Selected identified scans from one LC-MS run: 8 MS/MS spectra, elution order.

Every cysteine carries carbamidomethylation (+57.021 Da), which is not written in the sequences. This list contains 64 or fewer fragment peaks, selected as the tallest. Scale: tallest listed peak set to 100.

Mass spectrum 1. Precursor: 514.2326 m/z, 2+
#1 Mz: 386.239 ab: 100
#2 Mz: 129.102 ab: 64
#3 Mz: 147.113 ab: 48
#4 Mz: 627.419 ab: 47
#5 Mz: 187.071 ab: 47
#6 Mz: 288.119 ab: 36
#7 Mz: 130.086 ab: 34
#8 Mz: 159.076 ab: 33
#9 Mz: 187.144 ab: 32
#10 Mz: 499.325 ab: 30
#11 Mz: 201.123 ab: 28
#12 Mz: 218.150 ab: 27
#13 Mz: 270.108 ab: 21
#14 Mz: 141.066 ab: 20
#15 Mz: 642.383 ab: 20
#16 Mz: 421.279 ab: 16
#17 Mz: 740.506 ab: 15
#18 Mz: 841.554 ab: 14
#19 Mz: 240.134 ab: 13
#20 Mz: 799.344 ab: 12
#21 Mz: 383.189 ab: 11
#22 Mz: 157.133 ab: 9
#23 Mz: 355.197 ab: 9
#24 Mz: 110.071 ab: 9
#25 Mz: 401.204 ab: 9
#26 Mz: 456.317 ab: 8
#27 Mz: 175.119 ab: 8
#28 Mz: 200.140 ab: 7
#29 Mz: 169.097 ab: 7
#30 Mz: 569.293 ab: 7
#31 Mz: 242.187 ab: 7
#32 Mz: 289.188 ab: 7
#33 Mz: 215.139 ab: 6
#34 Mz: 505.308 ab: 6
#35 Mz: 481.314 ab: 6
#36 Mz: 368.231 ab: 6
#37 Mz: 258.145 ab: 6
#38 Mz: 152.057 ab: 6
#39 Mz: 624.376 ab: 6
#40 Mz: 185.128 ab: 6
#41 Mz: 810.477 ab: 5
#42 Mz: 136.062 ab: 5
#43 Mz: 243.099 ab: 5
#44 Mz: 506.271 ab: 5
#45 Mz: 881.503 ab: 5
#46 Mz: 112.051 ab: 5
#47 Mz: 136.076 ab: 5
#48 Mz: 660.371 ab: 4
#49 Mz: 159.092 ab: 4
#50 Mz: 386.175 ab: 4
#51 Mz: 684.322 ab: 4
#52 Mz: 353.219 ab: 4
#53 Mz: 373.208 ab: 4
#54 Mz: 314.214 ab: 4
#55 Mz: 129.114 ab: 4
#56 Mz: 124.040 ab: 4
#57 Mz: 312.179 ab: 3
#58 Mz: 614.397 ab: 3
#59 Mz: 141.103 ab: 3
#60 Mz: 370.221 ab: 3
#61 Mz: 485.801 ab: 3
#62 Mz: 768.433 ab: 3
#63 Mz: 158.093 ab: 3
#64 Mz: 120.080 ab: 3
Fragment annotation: 110.071 Imm-H | 129.114 Imm-R | 158.093 y1-NH3 | 159.092 Imm-W | 175.119 y1 | 201.123 a2 | 312.179 y2 | 569.293 y4 | 684.322 y5 | 799.344 y6
Hits:
1. DLDDAWHR (confidence 90%)

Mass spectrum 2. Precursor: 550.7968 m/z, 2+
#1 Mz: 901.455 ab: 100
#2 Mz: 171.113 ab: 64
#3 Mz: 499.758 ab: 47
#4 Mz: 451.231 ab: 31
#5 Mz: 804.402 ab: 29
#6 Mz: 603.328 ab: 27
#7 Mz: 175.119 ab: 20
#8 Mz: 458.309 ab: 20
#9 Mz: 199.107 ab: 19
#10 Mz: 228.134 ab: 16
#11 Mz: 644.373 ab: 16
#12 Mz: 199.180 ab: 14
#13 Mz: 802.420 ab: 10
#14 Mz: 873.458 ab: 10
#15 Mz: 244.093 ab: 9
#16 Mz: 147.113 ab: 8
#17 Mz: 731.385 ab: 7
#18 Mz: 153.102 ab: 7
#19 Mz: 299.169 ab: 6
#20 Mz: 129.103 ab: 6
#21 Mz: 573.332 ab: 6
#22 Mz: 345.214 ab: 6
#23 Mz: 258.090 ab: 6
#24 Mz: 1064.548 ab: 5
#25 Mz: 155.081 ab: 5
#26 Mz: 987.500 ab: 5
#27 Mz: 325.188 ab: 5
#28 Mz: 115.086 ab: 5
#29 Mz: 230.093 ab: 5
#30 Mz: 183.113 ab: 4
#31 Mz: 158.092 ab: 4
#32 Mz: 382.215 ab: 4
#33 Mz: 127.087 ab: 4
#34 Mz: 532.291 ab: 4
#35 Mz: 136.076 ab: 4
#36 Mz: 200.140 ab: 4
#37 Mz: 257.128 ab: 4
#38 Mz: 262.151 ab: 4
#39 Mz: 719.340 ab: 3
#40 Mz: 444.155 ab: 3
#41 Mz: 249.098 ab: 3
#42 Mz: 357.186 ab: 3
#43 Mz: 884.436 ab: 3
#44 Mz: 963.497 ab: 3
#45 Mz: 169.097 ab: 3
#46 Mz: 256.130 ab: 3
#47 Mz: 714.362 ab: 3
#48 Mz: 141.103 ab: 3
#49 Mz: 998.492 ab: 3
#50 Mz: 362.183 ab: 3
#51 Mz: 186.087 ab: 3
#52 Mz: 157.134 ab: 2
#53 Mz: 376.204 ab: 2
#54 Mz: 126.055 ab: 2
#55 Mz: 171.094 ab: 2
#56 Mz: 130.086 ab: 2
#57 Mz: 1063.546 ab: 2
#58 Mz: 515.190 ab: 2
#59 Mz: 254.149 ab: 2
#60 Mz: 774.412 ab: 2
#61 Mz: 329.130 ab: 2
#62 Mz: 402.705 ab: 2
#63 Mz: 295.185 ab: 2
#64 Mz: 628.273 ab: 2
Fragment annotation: 158.092 y1-NH3 | 175.119 y1 | 200.140 a2 | 228.134 b2 | 262.151 y2 | 299.169 b3 | 357.186 y6-H2O++ | 603.328 y5 | 714.362 y6-NH3 | 731.385 y6 | 802.420 y7 | 873.458 y8 | 987.500 y9
Hits:
1. LNAAQPMLSR (confidence 99%)
Likely also present: TPPCADALVR/2 at m/z 550.28, with 199.107 b2 | 458.309 y4 | 573.332 y5 | 644.373 y6 | 804.402 y7 | 901.455 y8

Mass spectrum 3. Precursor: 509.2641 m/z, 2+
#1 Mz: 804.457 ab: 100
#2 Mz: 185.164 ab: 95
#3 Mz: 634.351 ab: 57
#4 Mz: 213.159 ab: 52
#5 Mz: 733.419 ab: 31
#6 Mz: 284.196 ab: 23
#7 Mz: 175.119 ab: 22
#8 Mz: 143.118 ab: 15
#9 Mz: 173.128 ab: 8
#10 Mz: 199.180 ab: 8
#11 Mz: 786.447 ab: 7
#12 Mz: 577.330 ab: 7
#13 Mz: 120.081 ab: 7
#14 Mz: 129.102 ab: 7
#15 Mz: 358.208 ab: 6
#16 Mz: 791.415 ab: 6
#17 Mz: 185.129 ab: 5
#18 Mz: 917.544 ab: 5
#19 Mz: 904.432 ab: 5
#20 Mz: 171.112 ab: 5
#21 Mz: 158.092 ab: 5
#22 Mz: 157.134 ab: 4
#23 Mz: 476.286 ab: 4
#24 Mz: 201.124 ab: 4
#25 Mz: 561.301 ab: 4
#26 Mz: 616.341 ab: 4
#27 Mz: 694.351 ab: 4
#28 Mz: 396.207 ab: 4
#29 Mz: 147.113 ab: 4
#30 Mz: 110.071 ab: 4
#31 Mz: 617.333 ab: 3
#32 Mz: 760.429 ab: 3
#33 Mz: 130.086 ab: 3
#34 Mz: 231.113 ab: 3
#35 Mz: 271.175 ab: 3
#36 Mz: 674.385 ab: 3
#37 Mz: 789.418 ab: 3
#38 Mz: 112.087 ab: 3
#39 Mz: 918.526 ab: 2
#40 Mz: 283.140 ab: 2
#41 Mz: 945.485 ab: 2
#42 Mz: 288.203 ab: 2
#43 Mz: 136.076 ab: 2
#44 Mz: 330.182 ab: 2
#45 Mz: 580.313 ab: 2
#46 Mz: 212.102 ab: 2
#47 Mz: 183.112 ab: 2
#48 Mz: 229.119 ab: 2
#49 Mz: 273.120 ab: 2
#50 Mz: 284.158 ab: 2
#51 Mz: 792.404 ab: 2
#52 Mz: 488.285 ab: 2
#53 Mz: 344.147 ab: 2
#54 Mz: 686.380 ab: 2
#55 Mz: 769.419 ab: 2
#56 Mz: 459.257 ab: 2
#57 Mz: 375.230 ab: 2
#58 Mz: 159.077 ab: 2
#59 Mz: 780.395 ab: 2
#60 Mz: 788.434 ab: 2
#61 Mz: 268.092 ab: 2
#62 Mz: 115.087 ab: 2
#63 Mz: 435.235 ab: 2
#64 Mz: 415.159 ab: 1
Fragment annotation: 112.087 Imm-R-NH3 | 158.092 y1-NH3 | 175.119 y1 | 201.124 a2 | 229.119 b2 | 344.147 b3 | 561.301 y5 | 674.385 y6 | 789.418 y7 | 904.432 y8
Hits:
1. IDDLLDASR (confidence 90%)
Likely also present: VIAVGTTSLR/2 at m/z 508.81, with 213.159 b2 | 284.196 b3 | 288.203 y2 | 476.286 y4 | 577.330 y5 | 634.351 y6 | 733.419 y7 | 804.457 y8 | 917.544 y9

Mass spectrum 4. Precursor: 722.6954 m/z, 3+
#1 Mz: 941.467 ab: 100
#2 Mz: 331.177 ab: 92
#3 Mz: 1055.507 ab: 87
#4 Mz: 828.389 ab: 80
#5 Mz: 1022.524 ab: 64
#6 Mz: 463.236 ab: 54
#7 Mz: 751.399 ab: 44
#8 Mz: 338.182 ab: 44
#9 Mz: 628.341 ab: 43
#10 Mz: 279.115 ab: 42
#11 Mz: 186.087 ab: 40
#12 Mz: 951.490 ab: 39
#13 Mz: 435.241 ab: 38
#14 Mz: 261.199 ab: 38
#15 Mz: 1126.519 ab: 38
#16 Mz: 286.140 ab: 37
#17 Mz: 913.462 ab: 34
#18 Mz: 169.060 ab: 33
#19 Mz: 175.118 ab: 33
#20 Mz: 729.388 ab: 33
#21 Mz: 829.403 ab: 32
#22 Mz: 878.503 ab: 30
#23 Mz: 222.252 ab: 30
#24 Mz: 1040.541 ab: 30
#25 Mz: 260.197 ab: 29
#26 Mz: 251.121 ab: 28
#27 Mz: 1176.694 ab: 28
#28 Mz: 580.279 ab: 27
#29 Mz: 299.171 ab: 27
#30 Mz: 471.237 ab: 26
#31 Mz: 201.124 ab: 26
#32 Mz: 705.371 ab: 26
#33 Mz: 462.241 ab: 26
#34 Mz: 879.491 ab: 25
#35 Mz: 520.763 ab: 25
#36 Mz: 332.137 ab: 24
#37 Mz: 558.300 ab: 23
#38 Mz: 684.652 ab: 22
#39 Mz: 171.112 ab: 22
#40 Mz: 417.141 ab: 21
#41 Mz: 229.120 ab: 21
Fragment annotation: 175.118 y1 | 186.087 int(AGG) | 286.140 b5++ | 462.241 b9-H2O++ | 471.237 b9++ | 520.763 b10++ | 628.341 y6 | 729.388 y7 | 828.389 b8 | 941.467 b9 | 1022.524 b10-H2O | 1040.541 b10 | 1055.507 y11
Hits:
1. RGLDEGAELVAGGPDTPAGLDR (confidence 90%)

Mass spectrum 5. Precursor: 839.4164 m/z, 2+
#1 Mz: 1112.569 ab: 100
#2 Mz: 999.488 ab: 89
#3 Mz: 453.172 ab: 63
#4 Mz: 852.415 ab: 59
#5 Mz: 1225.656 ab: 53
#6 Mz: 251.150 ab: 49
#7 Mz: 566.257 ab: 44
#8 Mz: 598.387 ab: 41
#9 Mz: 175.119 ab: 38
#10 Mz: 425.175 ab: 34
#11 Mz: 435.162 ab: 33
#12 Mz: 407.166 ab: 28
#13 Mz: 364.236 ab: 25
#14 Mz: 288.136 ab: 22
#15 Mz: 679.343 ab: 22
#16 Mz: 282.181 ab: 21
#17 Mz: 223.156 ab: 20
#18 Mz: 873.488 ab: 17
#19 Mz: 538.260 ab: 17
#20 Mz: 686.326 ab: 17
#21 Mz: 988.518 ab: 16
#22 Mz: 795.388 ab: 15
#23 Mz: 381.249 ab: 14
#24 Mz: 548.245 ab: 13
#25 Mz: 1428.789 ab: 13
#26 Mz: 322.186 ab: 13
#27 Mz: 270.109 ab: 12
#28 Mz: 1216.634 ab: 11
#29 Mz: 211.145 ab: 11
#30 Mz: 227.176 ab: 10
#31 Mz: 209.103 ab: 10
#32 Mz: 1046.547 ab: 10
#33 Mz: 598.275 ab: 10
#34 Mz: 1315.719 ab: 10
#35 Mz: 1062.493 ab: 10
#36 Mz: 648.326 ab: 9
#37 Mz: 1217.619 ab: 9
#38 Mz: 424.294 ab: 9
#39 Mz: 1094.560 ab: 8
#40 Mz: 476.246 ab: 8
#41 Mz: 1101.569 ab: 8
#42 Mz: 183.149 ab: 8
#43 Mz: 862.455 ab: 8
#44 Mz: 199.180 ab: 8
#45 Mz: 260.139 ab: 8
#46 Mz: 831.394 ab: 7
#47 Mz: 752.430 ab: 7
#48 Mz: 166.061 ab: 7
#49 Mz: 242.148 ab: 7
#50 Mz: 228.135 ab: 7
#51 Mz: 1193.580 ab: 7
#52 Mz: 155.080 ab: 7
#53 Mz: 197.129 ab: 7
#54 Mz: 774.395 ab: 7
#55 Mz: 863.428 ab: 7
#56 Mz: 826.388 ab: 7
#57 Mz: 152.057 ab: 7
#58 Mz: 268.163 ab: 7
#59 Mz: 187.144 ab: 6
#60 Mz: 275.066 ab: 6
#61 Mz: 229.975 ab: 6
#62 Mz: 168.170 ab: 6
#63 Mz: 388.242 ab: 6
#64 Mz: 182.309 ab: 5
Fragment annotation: 175.119 y1 | 199.180 int(LL-CO) | 209.103 int(AH) | 223.156 int(HL-CO) | 227.176 int(LL) | 251.150 int(HL) | 322.186 int(AHL) | 364.236 int(HLL) | 425.175 a4 | 435.162 b4-H2O | 453.172 b4 | 476.246 y4 | 538.260 a5 | 548.245 b5-H2O | 566.257 b5 | 648.326 y6 | 679.343 b6 | 795.388 y7 | 852.415 y8 | 999.488 y9 | 1094.560 y10-H2O | 1112.569 y10 | 1225.656 y11
Hits:
1. EDAHLLFGFATATER (confidence 99%)

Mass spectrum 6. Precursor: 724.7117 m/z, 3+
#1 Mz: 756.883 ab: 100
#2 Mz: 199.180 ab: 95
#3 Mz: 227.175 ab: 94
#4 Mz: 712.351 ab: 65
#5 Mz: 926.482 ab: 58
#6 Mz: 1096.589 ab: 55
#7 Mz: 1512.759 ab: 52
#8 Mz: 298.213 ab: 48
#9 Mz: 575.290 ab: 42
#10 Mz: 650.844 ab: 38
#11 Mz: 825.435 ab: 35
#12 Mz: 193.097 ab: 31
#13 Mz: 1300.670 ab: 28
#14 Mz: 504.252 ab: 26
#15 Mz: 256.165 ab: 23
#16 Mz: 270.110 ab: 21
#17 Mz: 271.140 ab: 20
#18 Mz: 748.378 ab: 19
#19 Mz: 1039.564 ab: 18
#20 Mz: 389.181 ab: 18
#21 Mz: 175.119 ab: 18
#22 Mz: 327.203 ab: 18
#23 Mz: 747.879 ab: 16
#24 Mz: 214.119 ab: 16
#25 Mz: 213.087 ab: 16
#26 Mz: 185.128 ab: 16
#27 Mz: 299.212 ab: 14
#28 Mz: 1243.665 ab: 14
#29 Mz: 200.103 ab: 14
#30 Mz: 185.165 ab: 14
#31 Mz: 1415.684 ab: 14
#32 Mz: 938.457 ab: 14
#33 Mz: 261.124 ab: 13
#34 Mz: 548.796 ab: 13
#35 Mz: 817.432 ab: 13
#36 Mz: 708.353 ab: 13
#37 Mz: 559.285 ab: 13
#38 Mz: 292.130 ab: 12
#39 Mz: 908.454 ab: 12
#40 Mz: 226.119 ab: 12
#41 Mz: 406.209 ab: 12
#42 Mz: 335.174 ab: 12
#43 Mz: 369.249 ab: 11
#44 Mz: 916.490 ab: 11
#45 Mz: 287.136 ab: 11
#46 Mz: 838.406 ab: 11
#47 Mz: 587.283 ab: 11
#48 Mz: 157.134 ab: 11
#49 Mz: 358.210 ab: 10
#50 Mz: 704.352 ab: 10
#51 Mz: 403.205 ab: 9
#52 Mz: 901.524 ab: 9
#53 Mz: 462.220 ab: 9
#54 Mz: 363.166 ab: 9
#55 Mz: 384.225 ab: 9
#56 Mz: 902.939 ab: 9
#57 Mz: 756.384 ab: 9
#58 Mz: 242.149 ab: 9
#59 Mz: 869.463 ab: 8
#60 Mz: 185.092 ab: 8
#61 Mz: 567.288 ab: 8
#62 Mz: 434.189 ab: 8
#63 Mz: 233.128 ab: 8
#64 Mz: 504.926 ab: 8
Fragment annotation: 157.134 int(LA-CO) | 175.119 y1 | 185.092 int(PD-CO) | 185.128 int(LA) | 199.180 a2 | 200.103 int(AAG) | 213.087 int(PD) | 214.119 int(AAA) | 227.175 b2 | 233.128 int(YP-CO) | 256.165 int(LAA) | 261.124 int(YP) | 270.110 int(PDG) | 271.140 int(AAAG) | 287.136 int(ATN) | 292.130 int(AGY) | 298.213 b3 | 327.203 int(LAAA) | 363.166 int(AAGY) | 369.249 b4 | 389.181 int(AGYP) | 403.205 y3 | 504.252 y4 | 548.796 y10++ | 575.290 y5 | 587.283 int(PDGFGL) | 650.844 y12++ | 708.353 y13++ | 712.351 y6 | 747.879 y14-H2O++ | 748.378 y14-NH3++ | 756.883 y14++ | 825.435 y7 | 838.406 y15++ | 926.482 y8 | 1039.564 y9 | 1096.589 y10 | 1243.665 y11 | 1300.670 y12 | 1512.759 y14
Hits:
1. LLAAAGYPDGFGLTLHATNNR (confidence 99%)

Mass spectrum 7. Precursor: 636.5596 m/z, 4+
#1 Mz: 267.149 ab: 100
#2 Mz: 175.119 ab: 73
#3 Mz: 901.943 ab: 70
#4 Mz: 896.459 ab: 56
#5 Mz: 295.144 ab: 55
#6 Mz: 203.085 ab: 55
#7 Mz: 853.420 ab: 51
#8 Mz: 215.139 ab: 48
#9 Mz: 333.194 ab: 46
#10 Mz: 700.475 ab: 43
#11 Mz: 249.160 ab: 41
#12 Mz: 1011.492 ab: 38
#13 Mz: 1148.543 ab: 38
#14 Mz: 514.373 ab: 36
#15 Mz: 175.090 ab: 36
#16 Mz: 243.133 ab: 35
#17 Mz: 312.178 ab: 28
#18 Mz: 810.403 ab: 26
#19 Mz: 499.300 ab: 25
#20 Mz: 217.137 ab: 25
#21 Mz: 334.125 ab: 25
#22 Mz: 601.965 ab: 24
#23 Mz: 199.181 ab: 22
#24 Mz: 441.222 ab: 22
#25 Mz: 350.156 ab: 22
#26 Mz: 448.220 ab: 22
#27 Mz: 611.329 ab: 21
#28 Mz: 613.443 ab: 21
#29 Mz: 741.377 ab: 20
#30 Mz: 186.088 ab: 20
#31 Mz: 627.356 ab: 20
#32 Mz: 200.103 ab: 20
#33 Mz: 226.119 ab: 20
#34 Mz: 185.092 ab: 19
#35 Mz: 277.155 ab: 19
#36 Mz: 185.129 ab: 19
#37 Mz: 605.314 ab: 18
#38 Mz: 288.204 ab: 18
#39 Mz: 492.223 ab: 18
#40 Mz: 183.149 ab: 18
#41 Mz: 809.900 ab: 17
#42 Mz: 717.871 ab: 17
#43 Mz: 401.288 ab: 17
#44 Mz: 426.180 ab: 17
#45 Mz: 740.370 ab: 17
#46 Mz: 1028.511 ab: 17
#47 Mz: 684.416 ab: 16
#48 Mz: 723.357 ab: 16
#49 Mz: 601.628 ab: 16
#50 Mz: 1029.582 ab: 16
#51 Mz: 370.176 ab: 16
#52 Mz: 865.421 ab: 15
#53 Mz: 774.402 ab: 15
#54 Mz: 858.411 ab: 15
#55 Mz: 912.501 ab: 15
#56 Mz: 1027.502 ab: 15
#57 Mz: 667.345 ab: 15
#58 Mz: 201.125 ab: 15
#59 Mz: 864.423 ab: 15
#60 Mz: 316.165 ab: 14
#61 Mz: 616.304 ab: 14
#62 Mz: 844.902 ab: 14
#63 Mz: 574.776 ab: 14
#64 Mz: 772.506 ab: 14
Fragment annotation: 175.119 y1 | 267.149 a2 | 295.144 b2 | 312.178 y2 | 334.125 int(MAM) | 350.156 int(FMA) | 426.180 b3 | 441.222 y3 | 574.776 y10++ | 601.628 y17+++ | 601.965 y17+++ 13C | 611.329 y5 | 740.370 y6 | 809.900 y15++ | 810.403 y15++ 13C | 844.902 y16-NH3++ | 853.420 y16++ | 896.459 y8 | 901.943 y17++ | 1011.492 y9 | 1148.543 y10
Hits:
1. FFMAMLPSGQTALHDGVEAVEHR (confidence 99%)

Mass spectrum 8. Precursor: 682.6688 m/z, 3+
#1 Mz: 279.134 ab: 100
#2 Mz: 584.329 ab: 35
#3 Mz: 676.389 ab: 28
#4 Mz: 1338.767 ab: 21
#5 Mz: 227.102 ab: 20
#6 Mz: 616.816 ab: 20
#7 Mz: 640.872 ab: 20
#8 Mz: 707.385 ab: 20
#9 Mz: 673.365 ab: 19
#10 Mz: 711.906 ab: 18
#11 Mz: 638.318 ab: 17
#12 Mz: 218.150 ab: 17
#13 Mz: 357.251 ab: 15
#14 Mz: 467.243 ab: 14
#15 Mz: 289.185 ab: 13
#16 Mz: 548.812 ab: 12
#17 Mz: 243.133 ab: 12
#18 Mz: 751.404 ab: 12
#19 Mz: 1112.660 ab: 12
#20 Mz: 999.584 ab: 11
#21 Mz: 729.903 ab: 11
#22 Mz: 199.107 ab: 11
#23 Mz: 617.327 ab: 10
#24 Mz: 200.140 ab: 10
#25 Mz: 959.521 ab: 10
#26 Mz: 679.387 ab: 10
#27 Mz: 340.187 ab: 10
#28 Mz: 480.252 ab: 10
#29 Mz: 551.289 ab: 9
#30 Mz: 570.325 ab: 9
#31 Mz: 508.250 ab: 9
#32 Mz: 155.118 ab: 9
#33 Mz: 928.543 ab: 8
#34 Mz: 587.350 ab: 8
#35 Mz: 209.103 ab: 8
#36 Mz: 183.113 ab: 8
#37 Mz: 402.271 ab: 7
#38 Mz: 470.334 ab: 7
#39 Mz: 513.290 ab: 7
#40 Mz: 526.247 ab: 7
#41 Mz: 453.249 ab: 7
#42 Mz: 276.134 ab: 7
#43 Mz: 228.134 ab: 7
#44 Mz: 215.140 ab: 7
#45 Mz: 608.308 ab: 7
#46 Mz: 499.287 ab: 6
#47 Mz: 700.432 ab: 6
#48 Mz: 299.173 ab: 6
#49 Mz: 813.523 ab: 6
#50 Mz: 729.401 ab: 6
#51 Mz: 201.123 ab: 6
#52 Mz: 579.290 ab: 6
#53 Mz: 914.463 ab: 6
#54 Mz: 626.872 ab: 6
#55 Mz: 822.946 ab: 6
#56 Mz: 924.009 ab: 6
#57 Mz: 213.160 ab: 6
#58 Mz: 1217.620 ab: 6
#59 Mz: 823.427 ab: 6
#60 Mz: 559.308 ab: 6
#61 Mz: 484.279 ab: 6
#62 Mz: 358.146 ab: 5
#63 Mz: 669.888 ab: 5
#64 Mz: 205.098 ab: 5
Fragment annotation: 215.140 a2 | 243.133 b2 | 467.243 b4-NH3 | 480.252 y4 | 484.279 b4 | 551.289 y5 | 638.318 y6 | 751.404 y7 | 914.463 y8
Hits:
1. IEIQPMEYGAYLSAMTTK (confidence 90%)

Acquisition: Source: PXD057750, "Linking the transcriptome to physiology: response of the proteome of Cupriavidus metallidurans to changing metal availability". In terms of species, the sample is from Cupriavidus metallidurans CH34. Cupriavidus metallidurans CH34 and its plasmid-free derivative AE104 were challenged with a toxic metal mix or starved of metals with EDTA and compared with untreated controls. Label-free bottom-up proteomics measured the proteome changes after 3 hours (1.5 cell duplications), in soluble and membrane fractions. Digestion enzyme: trypsin. Spectra were acquired by HCD fragmentation; the instrument was Orbitrap Exploris 480.